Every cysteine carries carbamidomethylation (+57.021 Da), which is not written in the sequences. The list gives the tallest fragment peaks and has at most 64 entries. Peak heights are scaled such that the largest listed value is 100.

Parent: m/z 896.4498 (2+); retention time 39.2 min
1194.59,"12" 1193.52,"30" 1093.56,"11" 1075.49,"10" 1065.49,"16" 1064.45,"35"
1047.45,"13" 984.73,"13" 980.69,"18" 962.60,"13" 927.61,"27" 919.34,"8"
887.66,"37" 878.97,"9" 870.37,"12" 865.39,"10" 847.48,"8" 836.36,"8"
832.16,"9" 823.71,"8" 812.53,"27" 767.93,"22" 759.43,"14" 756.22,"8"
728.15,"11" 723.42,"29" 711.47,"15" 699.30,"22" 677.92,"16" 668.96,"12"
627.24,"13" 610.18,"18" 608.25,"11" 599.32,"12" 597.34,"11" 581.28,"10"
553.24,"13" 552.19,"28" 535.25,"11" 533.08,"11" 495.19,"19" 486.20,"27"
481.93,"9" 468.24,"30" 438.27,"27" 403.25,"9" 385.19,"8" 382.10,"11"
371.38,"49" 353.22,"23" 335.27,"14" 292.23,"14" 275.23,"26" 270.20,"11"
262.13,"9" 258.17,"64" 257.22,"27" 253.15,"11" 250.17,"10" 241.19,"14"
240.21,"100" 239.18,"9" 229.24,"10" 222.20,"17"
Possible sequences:
1) EKIDIEHDLFNYQK (99%)
Formula: C81H122N20O26
Precursor mass error: +0.6 ppm
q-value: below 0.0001
Taxon: Bacillus subtilis
Precursor neutral mass: 1790.885 Da
Order not fixed by the main ion series: Q13-K14
Peak labels:
1194.59,"12"[y9 isotope] 1193.52,"30"[y9] 1093.56,"11"[b9] 1075.49,"10"[b9-18] 1065.49,"16"[y8 isotope] 1064.45,"35"[y8]
1047.45,"13"[?] 984.73,"13"[?] 980.69,"18"[b8] 962.60,"13"[?] 927.61,"27"[y7] 919.34,"8"[?]
887.66,"37"[prec-18(2+)] 878.97,"9"[?] 870.37,"12"[?] 865.39,"10"[b7] 847.48,"8"[b7-18] 836.36,"8"[?]
832.16,"9"[y13(2+)] 823.71,"8"[?] 812.53,"27"[y6] 767.93,"22"[y12(2+)] 759.43,"14"[?] 756.22,"8"[?]
728.15,"11"[?] 723.42,"29"[?] 711.47,"15"[b6-17 or y11(2+)] 699.30,"22"[y5] 677.92,"16"[?] 668.96,"12"[?]
627.24,"13"[?] 610.18,"18"[?] 608.25,"11"[?] 599.32,"12"[b5] 597.34,"11"[y9(2+)] 581.28,"10"[b5-18]
553.24,"13"[y4 isotope] 552.19,"28"[y4] 535.25,"11"[y4-17] 533.08,"11"[y8(2+)] 495.19,"19"[?] 486.20,"27"[b4]
481.93,"9"[?] 468.24,"30"[b4-18] 438.27,"27"[y3] 403.25,"9"[?] 385.19,"8"[?] 382.10,"11"[?]
371.38,"49"[b3] 353.22,"23"[b3-18] 335.27,"14"[?] 292.23,"14"[?] 275.23,"26"[y2] 270.20,"11"[?]
262.13,"9"[?] 258.17,"64"[b2] 257.22,"27"[y2-18] 253.15,"11"[?] 250.17,"10"[?] 241.19,"14"[?]
240.21,"100"[b2-18] 239.18,"9"[?] 229.24,"10"[?] 222.20,"17"[?]

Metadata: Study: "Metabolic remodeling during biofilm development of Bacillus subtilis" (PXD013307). This sample is of Bacillus subtilis subsp. subtilis NCIB 3610 = ATCC 6051 = DSM 10 origin. Conditions of this sample: strain: NCIB 3610; material: pellicle biofilm cells; time: 28 h. Cleavage enzyme: trypsin. Fragmentation method: HCD. Fragment tolerance: 0.5 m/z.